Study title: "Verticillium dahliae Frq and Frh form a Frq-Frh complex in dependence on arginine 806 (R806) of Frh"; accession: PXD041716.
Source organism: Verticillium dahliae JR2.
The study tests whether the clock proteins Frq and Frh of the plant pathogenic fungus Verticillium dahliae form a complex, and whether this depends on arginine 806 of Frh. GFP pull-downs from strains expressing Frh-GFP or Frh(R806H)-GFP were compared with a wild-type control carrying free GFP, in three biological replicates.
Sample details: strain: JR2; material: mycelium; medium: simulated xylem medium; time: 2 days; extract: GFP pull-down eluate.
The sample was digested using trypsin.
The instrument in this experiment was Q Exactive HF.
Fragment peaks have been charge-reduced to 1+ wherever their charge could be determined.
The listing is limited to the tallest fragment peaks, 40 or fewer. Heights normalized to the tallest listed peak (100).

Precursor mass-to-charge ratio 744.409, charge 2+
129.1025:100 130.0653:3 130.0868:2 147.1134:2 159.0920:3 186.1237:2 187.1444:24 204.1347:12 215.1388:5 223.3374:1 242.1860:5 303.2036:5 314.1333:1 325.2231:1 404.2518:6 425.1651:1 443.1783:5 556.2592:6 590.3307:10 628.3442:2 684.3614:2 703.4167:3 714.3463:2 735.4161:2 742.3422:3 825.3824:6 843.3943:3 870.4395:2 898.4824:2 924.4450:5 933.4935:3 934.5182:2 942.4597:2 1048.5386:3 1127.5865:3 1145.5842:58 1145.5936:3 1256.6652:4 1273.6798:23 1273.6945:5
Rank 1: TLKPDTEIWTVGK
Probability correct: 99%
Other possibilities: n/a
Elemental formula: C68H110N16O21
Intensity explained: 87%
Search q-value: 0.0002
From protein: CENP-V/GFA domain-containing protein (BJF96_g9300, A0A2J8DU20)
Residues: 107-119
Taxon: Verticillium dahliae
Neutral mass: 1486.803 Da
Order not fixed by the main ion series: T1-L2, D5-E7
Identified fragments:
y1 +K 147.1134
y2 +G 204.1347
y3 +V 303.2036
y4 +T 404.2518
y5 +W 590.3307
y6 +I 703.4167
y9 +DTE 1048.5386
y10 +P 1145.5842
y11 +K 1273.6798
b2 +TL 215.1388
b8 898.4824
y1-H2O 129.1025
y1-NH3 130.0868
y2-H2O 186.1237
y10-H2O 1127.5865
y11-NH3 1256.6652
y11-H2O++ 628.3442
b3-H2O 325.2231
a2 187.1444
internal LK 242.1860
internal PDT 314.1333
internal PDTE 443.1783
internal PDTEI 556.2592
internal PDTEIW 742.3422
imm(W) 159.0920